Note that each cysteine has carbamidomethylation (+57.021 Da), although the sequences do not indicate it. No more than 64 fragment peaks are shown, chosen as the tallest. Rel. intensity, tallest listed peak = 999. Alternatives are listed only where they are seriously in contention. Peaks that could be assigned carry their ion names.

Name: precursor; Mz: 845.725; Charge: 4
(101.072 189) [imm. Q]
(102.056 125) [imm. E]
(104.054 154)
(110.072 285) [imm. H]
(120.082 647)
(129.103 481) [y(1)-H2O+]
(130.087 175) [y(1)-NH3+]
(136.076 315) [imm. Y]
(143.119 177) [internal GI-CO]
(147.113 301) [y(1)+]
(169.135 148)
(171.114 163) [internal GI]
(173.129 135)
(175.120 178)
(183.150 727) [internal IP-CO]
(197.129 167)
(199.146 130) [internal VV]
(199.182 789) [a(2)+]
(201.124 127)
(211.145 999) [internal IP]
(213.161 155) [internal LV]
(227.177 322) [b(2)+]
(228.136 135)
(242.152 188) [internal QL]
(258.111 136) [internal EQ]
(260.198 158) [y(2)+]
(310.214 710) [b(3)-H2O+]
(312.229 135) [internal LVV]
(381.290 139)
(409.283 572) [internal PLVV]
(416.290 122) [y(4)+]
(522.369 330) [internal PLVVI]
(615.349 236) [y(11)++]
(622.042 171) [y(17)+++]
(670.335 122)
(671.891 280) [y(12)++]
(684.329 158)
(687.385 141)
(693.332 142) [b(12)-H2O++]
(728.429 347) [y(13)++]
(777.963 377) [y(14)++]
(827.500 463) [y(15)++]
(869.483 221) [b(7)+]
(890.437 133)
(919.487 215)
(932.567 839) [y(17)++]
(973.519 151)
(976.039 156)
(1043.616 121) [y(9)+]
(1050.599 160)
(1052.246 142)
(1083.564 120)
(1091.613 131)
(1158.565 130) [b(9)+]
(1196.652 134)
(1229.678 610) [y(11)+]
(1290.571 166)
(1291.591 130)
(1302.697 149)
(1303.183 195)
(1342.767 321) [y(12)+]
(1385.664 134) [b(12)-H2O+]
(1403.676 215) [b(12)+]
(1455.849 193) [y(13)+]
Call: LLTQLHYCESTGIPLVVIIGEQELKEGVIK
Posterior probability: 0.90
Alternatives: n/a
Mods: only the fixed ones
Elemental formula: C153H255N37O46S
Calculated monoisotopic mass: 3378.8473 Da
Bonds covered: 14 of 29
Protein's organism: Homo sapiens
Measured neutral mass: 3378.871 Da
Residues the ladder does not order: T3-Y7, C8-E9, S10-G12, P14-L15, G20-E21, Q22-E26, G27-V28

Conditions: This one is from Homo sapiens. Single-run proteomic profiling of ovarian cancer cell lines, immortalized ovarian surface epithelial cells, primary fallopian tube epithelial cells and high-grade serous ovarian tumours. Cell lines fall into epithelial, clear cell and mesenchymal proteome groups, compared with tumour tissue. Enzymatic digestion was performed using trypsin. Precursors were fragmented using HCD.